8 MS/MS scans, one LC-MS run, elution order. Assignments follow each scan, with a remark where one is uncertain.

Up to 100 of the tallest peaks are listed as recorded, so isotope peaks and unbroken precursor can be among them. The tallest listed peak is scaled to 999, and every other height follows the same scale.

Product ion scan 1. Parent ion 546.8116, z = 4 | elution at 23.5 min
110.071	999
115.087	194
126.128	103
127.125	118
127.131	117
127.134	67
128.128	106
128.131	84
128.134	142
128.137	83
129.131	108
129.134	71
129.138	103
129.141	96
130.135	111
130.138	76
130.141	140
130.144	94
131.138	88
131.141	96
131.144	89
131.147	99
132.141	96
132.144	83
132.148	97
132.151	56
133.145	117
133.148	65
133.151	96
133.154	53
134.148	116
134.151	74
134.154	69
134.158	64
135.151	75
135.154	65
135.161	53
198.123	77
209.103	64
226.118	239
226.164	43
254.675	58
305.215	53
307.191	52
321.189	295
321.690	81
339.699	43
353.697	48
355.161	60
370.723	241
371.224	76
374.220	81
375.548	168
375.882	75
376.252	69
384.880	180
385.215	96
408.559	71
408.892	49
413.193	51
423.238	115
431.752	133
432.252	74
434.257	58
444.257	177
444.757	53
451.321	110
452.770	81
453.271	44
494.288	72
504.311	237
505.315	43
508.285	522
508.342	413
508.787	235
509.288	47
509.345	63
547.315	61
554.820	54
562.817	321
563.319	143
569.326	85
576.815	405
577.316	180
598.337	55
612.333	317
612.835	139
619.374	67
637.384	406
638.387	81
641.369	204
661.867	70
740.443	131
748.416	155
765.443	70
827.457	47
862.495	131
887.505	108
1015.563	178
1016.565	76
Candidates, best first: {"[TMTpro]-AQHVFQHAVPQEGK[TMTpro]": "confident, 99%"}
Peak assignments: 110.071 imm(H), 126.128 reporter, 127.125 reporter, 127.131 reporter, 127.134 reporter, 128.128 reporter, 128.131 reporter, 128.134 reporter, 128.137 reporter, 129.131 reporter, 129.134 reporter, 129.138 reporter, 129.141 reporter, 130.135 reporter, 130.138 reporter, 130.141 reporter, 130.144 reporter, 131.138 reporter, 131.141 reporter, 131.144 reporter, 131.147 reporter, 132.141 reporter, 132.144 reporter, 132.148 reporter, 132.151 reporter, 133.145 reporter, 133.148 reporter, 133.151 reporter, 133.154 reporter, 134.148 reporter, 134.151 reporter, 134.154 reporter, 134.158 reporter, 135.151 reporter, 135.154 reporter, 135.161 reporter, 198.123 int. PQ-28, 209.103 int. HA, 226.118 int. PQ, 226.164 y1(2+), 254.675 y2(2+), 305.215 tag ion, 321.189 b3(2+), 321.690 b3(2+) M+1, 355.161 int. PQE, 370.723 b4(2+), 371.224 b4(2+) M+1, 374.220 y4-18(2+), 376.252 b1, 384.880 b7(3+), 385.215 b7(3+) M+1, 408.559 b8(3+), 408.892 b8(3+) M+1, 413.193 int. FQH, 423.238 y5-17(2+), 431.752 y5(2+), 432.252 y5(2+) M+1, 444.257 b5(2+), 444.757 b5(2+) M+1, 451.321 y1, 504.311 b2, 505.315 b2 M+1, 508.285 b6(2+), 508.342 y2, 508.787 b6(2+) M+1, 509.288 b6(2+) M+2, 509.345 y2 M+1, 576.815 b7(2+), 577.316 b7(2+) M+1, 612.333 b8(2+), 612.835 b8(2+) M+1, 619.374 y3-18, 637.384 y3, 638.387 y3 M+1, 641.369 b3, 661.867 b9(2+), 740.443 b4, 748.416 y4-17, 765.443 y4, 862.495 y5, 887.505 b5, 1015.563 b6, 1016.565 b6 M+1

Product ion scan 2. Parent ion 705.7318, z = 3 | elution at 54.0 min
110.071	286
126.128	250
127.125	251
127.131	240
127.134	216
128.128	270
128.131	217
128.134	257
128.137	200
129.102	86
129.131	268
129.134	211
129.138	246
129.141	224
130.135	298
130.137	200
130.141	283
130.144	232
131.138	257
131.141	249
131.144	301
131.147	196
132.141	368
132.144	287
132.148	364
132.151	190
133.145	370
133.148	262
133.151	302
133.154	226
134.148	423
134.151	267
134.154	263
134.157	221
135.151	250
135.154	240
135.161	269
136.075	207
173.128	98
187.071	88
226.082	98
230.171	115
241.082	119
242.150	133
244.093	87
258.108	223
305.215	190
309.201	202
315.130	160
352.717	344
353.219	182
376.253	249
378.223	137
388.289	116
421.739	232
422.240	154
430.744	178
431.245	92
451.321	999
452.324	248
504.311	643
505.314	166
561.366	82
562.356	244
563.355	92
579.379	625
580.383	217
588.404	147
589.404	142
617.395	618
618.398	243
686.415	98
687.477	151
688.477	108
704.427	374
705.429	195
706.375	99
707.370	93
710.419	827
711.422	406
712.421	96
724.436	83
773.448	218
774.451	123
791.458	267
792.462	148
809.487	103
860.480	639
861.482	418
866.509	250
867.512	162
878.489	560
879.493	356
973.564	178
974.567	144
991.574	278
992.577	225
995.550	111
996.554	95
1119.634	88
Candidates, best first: {"[TMTpro]-AQLSSSLQEGVMQK[TMTpro] with an M+1 precursor": "confident, 99%"}
Peak assignments: 126.128 reporter, 127.125 reporter, 127.131 reporter, 127.134 reporter, 128.128 reporter, 128.131 reporter, 128.134 reporter, 128.137 reporter, 129.131 reporter, 129.134 reporter, 129.138 reporter, 129.141 reporter, 130.135 reporter, 130.137 reporter, 130.141 reporter, 130.144 reporter, 131.138 reporter, 131.141 reporter, 131.144 reporter, 131.147 reporter, 132.141 reporter, 132.144 reporter, 132.148 reporter, 132.151 reporter, 133.145 reporter, 133.148 reporter, 133.151 reporter, 133.154 reporter, 134.148 reporter, 134.151 reporter, 134.154 reporter, 134.157 reporter, 135.151 reporter, 135.154 reporter, 135.161 reporter, 187.071 int. EG, 242.150 int. QL, 258.108 int. QE, 305.215 tag ion, 315.130 int. QEG, 376.253 b1, 451.321 y1, 452.324 y1 M+1, 504.311 b2, 505.314 b2 M+1, 561.366 y2-18, 562.356 y2-17, 563.355 y2-17 M+1, 579.379 y2, 580.383 y2 M+1, 617.395 b3, 618.398 b3 M+1, 686.415 b4-18, 710.419 y3, 711.422 y3 M+1, 712.421 y3 M+2, 773.448 b5-18, 774.451 b5-18 M+1, 791.458 b5, 792.462 b5 M+1, 809.487 y4, 860.480 b6-18, 861.482 b6-18 M+1, 866.509 y5, 867.512 y5 M+1, 878.489 b6, 879.493 b6 M+1, 973.564 b7-18, 974.567 b7-18 M+1, 991.574 b7, 992.577 b7 M+1, 995.550 y6, 996.554 y6 M+1, 1119.634 b8

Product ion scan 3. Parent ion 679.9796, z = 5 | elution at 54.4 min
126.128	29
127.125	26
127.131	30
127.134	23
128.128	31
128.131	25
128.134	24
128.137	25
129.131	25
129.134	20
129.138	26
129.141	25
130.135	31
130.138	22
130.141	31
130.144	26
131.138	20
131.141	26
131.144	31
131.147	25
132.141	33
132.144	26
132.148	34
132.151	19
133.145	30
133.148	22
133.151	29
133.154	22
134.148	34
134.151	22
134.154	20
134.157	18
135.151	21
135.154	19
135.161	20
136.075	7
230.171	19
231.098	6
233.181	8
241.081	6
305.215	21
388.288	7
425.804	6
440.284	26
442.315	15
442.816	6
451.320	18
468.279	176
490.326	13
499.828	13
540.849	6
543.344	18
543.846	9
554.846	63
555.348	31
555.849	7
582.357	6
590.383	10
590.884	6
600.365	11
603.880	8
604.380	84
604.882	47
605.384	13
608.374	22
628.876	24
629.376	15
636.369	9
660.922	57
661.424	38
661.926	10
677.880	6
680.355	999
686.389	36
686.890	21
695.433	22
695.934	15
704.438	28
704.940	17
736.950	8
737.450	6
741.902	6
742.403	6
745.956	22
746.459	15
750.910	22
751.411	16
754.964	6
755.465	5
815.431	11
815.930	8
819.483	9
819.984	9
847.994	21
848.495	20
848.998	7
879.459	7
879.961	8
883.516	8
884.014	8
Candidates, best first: {"[TMTpro]-K[TMTpro]LEEVLSTEGAEEN[Deamidated]GNSDK[TMTpro]K[TMTpro] with an M+1 precursor": "probable, 90%"}
Peak assignments: 126.128 reporter, 127.125 reporter, 127.131 reporter, 127.134 reporter, 128.128 reporter, 128.131 reporter, 128.134 reporter, 128.137 reporter, 129.131 reporter, 129.134 reporter, 129.138 reporter, 129.141 reporter, 130.135 reporter, 130.138 reporter, 130.141 reporter, 130.144 reporter, 131.138 reporter, 131.141 reporter, 131.144 reporter, 131.147 reporter, 132.141 reporter, 132.144 reporter, 132.148 reporter, 132.151 reporter, 133.145 reporter, 133.148 reporter, 133.151 reporter, 133.154 reporter, 134.148 reporter, 134.151 reporter, 134.154 reporter, 134.157 reporter, 135.151 reporter, 135.154 reporter, 135.161 reporter, 231.098 int. TE, 305.215 tag ion, 425.804 b2(2+), 442.315 y2(2+), 442.816 y2(2+) M+1, 451.320 y1, 490.326 b3(2+), 499.828 y3(2+), 543.344 y4(2+), 543.846 y4(2+) M+1, 554.846 b4(2+), 555.348 b4(2+) M+1, 555.849 b4(2+) M+2, 600.365 y5(2+), 604.380 b5(2+), 604.882 b5(2+) M+1, 605.384 b5(2+) M+2, 628.876 y6(2+), 629.376 y6(2+) M+1, 660.922 b6(2+), 661.424 b6(2+) M+1, 661.926 b6(2+) M+2, 677.880 y7-17(2+), 686.389 y7(2+), 686.890 y7(2+) M+1, 695.433 b7-18(2+), 695.934 b7-18(2+) M+1, 704.438 b7(2+), 704.940 b7(2+) M+1, 741.902 y8-18(2+), 742.403 y8-18(2+) M+1, 745.956 b8-18(2+), 746.459 b8-18(2+) M+1, 750.910 y8(2+), 751.411 y8(2+) M+1, 754.964 b8(2+), 755.465 b8(2+) M+1, 815.431 y9(2+), 815.930 y9(2+) M+1, 819.483 b9(2+), 819.984 b9(2+) M+1, 847.994 b10(2+), 848.495 b10(2+) M+1, 848.998 b10(2+) M+2, 879.459 y11(2+), 879.961 y11(2+) M+1, 883.516 b11(2+), 884.014 b11(2+) M+1

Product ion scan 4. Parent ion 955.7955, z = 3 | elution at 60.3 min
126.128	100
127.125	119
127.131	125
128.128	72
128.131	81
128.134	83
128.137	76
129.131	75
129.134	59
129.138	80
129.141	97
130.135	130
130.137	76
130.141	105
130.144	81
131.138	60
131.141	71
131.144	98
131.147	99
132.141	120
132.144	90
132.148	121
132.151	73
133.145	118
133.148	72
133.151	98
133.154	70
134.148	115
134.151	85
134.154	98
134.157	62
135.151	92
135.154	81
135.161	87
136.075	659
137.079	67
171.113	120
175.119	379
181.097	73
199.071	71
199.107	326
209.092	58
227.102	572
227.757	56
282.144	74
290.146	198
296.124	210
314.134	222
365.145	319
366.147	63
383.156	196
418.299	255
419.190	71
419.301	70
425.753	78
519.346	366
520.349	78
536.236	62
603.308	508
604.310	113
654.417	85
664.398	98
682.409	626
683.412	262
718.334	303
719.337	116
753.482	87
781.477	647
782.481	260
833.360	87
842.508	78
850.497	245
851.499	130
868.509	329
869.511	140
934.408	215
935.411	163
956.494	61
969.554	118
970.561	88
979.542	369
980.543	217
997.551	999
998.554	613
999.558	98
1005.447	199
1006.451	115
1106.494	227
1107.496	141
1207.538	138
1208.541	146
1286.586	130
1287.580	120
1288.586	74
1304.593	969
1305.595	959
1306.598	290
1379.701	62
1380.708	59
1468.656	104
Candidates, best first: {"[TMTpro]-LTYVSEPESSYPTTATDDALEDR with an M+1 precursor": "confident, 99%"}
Peak assignments: 126.128 reporter, 127.125 reporter, 127.131 reporter, 128.128 reporter, 128.131 reporter, 128.134 reporter, 128.137 reporter, 129.131 reporter, 129.134 reporter, 129.138 reporter, 129.141 reporter, 130.135 reporter, 130.137 reporter, 130.141 reporter, 130.144 reporter, 131.138 reporter, 131.141 reporter, 131.144 reporter, 131.147 reporter, 132.141 reporter, 132.144 reporter, 132.148 reporter, 132.151 reporter, 133.145 reporter, 133.148 reporter, 133.151 reporter, 133.154 reporter, 134.148 reporter, 134.151 reporter, 134.154 reporter, 134.157 reporter, 135.151 reporter, 135.154 reporter, 135.161 reporter, 136.075 imm(Y), 137.079 imm(Y) M+1, 171.113 int. PT-28, 175.119 y1, 181.097 int. PT-18, 199.107 int. PT, 209.092 int. EP-18, 227.102 int. EP, 290.146 y2, 296.124 int. SEP-18, 314.134 int. SEP, 418.299 b1, 419.190 y3, 419.301 b1 M+1, 519.346 b2, 520.349 b2 M+1, 603.308 y5, 604.310 y5 M+1, 654.417 a3, 664.398 b3-18, 682.409 b3, 683.412 b3 M+1, 718.334 y6, 719.337 y6 M+1, 753.482 a4, 781.477 b4, 782.481 b4 M+1, 833.360 y7, 850.497 b5-18, 851.499 b5-18 M+1, 868.509 b5, 869.511 b5 M+1, 934.408 y8, 935.411 y8 M+1, 969.554 a6, 970.561 a6 M+1, 979.542 b6-18, 980.543 b6-18 M+1, 997.551 b6, 998.554 b6 M+1, 999.558 b6 M+2, 1005.447 y9, 1006.451 y9 M+1, 1106.494 y10, 1107.496 y10 M+1, 1207.538 y11, 1208.541 y11 M+1, 1286.586 y12-18, 1287.580 y12-18 M+1, 1288.586 y12-18 M+2, 1304.593 y12, 1305.595 y12 M+1, 1306.598 y12 M+2, 1379.701 b10-18, 1380.708 b10-18 M+1

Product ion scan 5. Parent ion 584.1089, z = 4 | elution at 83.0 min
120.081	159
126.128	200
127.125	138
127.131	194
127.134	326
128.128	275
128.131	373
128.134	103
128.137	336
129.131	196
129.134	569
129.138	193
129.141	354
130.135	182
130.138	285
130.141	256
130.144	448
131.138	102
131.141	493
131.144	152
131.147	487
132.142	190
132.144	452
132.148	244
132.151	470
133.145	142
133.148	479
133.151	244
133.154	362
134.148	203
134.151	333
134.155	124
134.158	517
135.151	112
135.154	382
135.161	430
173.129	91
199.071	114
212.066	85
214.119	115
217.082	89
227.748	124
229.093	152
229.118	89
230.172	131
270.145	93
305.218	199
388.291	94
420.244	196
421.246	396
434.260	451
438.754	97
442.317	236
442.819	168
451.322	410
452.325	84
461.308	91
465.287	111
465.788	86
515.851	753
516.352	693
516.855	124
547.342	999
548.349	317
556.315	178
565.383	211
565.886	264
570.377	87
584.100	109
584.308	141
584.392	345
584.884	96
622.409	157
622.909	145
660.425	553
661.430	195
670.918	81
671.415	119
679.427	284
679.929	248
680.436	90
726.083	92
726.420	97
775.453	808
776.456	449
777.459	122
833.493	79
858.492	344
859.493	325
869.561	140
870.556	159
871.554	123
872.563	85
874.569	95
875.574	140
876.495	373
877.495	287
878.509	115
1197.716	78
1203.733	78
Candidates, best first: {"[TMTpro]-ELLDTVNNVFK[TMTpro]K[TMTpro] with an M+1 precursor": "confident, 99%"}
Peak assignments: 120.081 imm(F), 126.128 reporter, 127.125 reporter, 127.131 reporter, 127.134 reporter, 128.128 reporter, 128.131 reporter, 128.134 reporter, 128.137 reporter, 129.131 reporter, 129.134 reporter, 129.138 reporter, 129.141 reporter, 130.135 reporter, 130.138 reporter, 130.141 reporter, 130.144 reporter, 131.138 reporter, 131.141 reporter, 131.144 reporter, 131.147 reporter, 132.142 reporter, 132.144 reporter, 132.148 reporter, 132.151 reporter, 133.145 reporter, 133.148 reporter, 133.151 reporter, 133.154 reporter, 134.148 reporter, 134.151 reporter, 134.155 reporter, 134.158 reporter, 135.151 reporter, 135.154 reporter, 135.161 reporter, 199.071 int. DT-18, 214.119 int. VN, 217.082 int. DT, 229.093 int. NN, 229.118 int. LD, 305.218 tag ion, 434.260 b1, 442.317 y2(2+), 442.819 y2(2+) M+1, 451.322 y1, 452.325 y1 M+1, 515.851 y3(2+), 516.352 y3(2+) M+1, 516.855 y3(2+) M+2, 547.342 b2, 548.349 b2 M+1, 565.383 y4(2+), 565.886 y4(2+) M+1, 622.409 y5(2+), 622.909 y5(2+) M+1, 660.425 b3, 661.430 b3 M+1, 670.918 y6-17(2+), 671.415 y6-17(2+) M+1, 679.427 y6(2+), 679.929 y6(2+) M+1, 680.436 y6(2+) M+2, 775.453 b4, 776.456 b4 M+1, 777.459 b4 M+2, 858.492 b5-18, 859.493 b5-18 M+1, 876.495 b5, 877.495 b5 M+1

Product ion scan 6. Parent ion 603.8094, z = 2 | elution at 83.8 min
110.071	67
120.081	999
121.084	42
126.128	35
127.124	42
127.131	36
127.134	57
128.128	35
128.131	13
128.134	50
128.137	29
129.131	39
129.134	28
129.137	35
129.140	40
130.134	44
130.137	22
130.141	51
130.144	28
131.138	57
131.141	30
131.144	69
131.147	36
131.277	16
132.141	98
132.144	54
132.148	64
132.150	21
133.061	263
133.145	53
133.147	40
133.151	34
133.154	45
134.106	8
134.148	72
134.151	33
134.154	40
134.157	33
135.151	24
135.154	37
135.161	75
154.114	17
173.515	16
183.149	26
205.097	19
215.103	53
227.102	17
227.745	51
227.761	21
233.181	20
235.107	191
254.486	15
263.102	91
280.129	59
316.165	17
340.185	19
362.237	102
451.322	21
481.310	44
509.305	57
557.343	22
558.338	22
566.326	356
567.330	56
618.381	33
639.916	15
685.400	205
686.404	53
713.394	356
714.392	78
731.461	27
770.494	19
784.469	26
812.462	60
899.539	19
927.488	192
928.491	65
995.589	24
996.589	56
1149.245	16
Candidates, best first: {"[TMTpro]-GFGFVDFN": "confident, 98%"}
Peak assignments: 120.081 imm(F), 121.084 imm(F) M+1, 126.128 reporter, 127.124 reporter, 127.131 reporter, 127.134 reporter, 128.128 reporter, 128.131 reporter, 128.134 reporter, 128.137 reporter, 129.131 reporter, 129.134 reporter, 129.137 reporter, 129.140 reporter, 130.134 reporter, 130.137 reporter, 130.141 reporter, 130.144 reporter, 131.138 reporter, 131.141 reporter, 131.144 reporter, 131.147 reporter, 132.141 reporter, 132.144 reporter, 132.148 reporter, 132.150 reporter, 133.145 reporter, 133.147 reporter, 133.151 reporter, 133.154 reporter, 134.148 reporter, 134.151 reporter, 134.154 reporter, 134.157 reporter, 135.151 reporter, 135.154 reporter, 135.161 reporter, 205.097 int. FG, 215.103 int. VD, 263.102 y2-17, 280.129 y2, 362.237 b1, 481.310 a2, 509.305 b2, 566.326 b3, 567.330 b3 M+1, 685.400 a4, 686.404 a4 M+1, 713.394 b4, 714.392 b4 M+1, 784.469 a5, 812.462 b5, 927.488 b6, 928.491 b6 M+1

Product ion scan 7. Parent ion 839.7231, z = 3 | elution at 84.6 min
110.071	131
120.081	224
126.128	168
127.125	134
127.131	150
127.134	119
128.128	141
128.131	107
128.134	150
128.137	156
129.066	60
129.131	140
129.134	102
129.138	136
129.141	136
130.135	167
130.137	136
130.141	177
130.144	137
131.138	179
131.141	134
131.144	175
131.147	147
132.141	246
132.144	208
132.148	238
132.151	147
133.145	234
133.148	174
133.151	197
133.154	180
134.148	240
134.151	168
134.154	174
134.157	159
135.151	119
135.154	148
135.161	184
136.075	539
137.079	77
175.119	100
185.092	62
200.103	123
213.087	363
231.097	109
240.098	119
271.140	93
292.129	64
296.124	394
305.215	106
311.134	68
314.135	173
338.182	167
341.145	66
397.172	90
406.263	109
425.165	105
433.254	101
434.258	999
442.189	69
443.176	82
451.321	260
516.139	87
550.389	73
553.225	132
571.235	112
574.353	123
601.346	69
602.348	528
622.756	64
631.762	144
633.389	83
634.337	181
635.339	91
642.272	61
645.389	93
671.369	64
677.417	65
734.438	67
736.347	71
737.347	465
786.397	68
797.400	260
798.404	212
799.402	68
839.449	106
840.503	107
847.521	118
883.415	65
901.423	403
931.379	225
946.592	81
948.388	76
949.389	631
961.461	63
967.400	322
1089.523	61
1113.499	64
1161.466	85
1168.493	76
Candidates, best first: {"[TMTpro]-EEAYYQFINELNDEDYR with an M+2 precursor": "likely, 70%", "[TMTpro]-EEAYYQFIN[Deamidated]ELNDEDYR with an M+1 precursor": "unlikely, 15%", "[TMTpro]-EEAYYQ[Deamidated]FINELNDEDYR with an M+1 precursor": "unlikely, 10%"}
The 1 Da shift has two readings: isotope or deamidation.
Peak assignments, taking the likeliest candidate: 120.081 imm(F), 126.128 reporter, 127.125 reporter, 127.131 reporter, 127.134 reporter, 128.128 reporter, 128.131 reporter, 128.134 reporter, 128.137 reporter, 129.131 reporter, 129.134 reporter, 129.138 reporter, 129.141 reporter, 130.135 reporter, 130.137 reporter, 130.141 reporter, 130.144 reporter, 131.138 reporter, 131.141 reporter, 131.144 reporter, 131.147 reporter, 132.141 reporter, 132.144 reporter, 132.148 reporter, 132.151 reporter, 133.145 reporter, 133.148 reporter, 133.151 reporter, 133.154 reporter, 134.148 reporter, 134.151 reporter, 134.154 reporter, 134.157 reporter, 135.151 reporter, 135.154 reporter, 135.161 reporter, 136.075 imm(Y), 137.079 imm(Y) M+1, 175.119 y1, 305.215 tag ion, 338.182 y2, 406.263 a1, 434.258 b1, 634.337 b3, 635.339 b3 M+1, 797.400 b4, 798.404 b4 M+1, 799.402 b4 M+2

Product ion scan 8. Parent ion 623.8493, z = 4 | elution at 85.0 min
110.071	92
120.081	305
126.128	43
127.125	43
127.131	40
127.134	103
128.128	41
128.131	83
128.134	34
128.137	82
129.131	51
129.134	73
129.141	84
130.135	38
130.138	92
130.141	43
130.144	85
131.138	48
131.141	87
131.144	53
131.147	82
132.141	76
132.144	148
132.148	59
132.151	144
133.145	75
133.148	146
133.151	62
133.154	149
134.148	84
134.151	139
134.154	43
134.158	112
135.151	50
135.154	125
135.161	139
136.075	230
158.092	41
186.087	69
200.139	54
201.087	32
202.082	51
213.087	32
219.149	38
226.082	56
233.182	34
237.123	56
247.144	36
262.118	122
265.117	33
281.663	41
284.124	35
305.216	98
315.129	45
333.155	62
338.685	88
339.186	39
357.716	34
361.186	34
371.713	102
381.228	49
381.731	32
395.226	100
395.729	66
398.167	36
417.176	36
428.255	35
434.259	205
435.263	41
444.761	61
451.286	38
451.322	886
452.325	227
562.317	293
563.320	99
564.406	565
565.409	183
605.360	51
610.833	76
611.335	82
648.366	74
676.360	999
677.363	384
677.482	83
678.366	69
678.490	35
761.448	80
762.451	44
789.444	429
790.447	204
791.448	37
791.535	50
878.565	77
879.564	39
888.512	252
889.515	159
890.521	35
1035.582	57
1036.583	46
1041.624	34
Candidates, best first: {"[TMTpro]-EQNIVFNAETYSNLIK[TMTpro] with an M+1 precursor": "confident, 99%"}
Peak assignments: 120.081 imm(F), 126.128 reporter, 127.125 reporter, 127.131 reporter, 127.134 reporter, 128.128 reporter, 128.131 reporter, 128.134 reporter, 128.137 reporter, 129.131 reporter, 129.134 reporter, 129.141 reporter, 130.135 reporter, 130.138 reporter, 130.141 reporter, 130.144 reporter, 131.138 reporter, 131.141 reporter, 131.144 reporter, 131.147 reporter, 132.141 reporter, 132.144 reporter, 132.148 reporter, 132.151 reporter, 133.145 reporter, 133.148 reporter, 133.151 reporter, 133.154 reporter, 134.148 reporter, 134.151 reporter, 134.154 reporter, 134.158 reporter, 135.151 reporter, 135.154 reporter, 135.161 reporter, 136.075 imm(Y), 158.092 int. NA-28, 186.087 int. NA, 201.087 int. AE, 202.082 int. SN, 219.149 int. VF-28, 237.123 int. TY-28, 247.144 int. VF, 262.118 int. FN, 265.117 int. TY, 305.216 tag ion, 315.129 int. NAE, 333.155 int. FNA, 361.186 int. VFN, 434.259 b1, 435.263 b1 M+1, 451.322 y1, 452.325 y1 M+1, 562.317 b2, 563.320 b2 M+1, 564.406 y2, 565.409 y2 M+1, 648.366 a3, 676.360 b3, 677.363 b3 M+1, 678.366 b3 M+2, 761.448 a4, 762.451 a4 M+1, 789.444 b4, 790.447 b4 M+1, 791.448 b4 M+2, 791.535 y4, 878.565 y5, 879.564 y5 M+1, 888.512 b5, 889.515 b5 M+1, 890.521 b5 M+2, 1035.582 b6, 1036.583 b6 M+1, 1041.624 y6

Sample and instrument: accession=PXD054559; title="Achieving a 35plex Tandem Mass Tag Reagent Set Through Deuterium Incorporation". Source organism: Homo sapiens. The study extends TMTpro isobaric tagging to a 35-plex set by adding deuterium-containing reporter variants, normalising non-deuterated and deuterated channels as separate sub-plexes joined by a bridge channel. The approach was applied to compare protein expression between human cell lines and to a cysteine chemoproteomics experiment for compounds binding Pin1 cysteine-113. Sample conditions: material: cells. Protein digestion was performed with trypsin. Fragmented using HCD.